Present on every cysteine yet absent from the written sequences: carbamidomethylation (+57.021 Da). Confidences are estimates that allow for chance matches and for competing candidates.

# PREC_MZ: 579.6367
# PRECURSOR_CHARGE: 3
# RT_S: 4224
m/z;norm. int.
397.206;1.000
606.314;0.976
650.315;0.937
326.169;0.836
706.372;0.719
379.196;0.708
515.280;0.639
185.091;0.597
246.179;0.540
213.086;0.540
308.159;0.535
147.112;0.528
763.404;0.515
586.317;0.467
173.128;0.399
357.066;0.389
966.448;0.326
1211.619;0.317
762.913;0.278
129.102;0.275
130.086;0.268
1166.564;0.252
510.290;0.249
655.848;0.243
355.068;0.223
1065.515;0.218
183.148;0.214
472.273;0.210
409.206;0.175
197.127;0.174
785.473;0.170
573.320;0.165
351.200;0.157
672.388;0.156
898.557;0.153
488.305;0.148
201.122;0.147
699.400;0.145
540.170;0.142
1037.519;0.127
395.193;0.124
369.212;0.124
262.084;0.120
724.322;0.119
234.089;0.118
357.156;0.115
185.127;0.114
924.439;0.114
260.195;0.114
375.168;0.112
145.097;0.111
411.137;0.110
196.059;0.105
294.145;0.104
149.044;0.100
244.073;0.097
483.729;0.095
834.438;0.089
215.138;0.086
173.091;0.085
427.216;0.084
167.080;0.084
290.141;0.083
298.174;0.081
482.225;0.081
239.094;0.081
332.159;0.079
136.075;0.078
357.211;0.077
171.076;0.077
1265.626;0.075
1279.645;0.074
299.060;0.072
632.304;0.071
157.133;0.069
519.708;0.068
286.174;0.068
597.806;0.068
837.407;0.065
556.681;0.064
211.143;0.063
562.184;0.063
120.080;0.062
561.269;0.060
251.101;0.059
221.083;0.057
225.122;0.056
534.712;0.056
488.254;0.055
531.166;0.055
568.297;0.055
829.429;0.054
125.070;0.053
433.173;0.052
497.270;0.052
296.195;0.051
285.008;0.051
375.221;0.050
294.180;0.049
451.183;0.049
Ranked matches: {"DPITVPERPEDLEVK": 0.99}
Bond coverage: 9 of 14
Organism: Mus musculus
Observed mass: 1735.888 Da
Fragment matches: 129.102 y1-H2O, 130.086 y1-NH3, 147.112 y1, 185.091 a2, 213.086 b2, 246.179 y2, 298.174 a3, 308.159 b3-H2O, 326.169 b3, 357.211 y3-H2O, 375.221 y3, 409.206 b4-H2O, 427.216 b4, 488.305 y4, 597.806 y10-NH3^2+, 606.314 y10^2+, 655.848 y11^2+, 706.372 y12^2+, 724.322 int PERPED, 762.913 y13^2+, 829.429 y7, 1211.619 y10
Another precursor seems to contribute: CTLLVTPDLK, 2+, precursor 580.32. Ions: 260.195 y2, 262.084 b2, 375.168 b3, 472.273 y4, 488.254 b4, 573.320 y5, 672.388 y6, 785.473 y7, 898.557 y8

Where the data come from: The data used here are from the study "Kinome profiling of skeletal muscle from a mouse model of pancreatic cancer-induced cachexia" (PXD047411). In terms of species, the sample is from Mus musculus. The proteins had been digested by trypsin. Peptides were fragmented with HCD and the spectra were recorded on Q Exactive HF.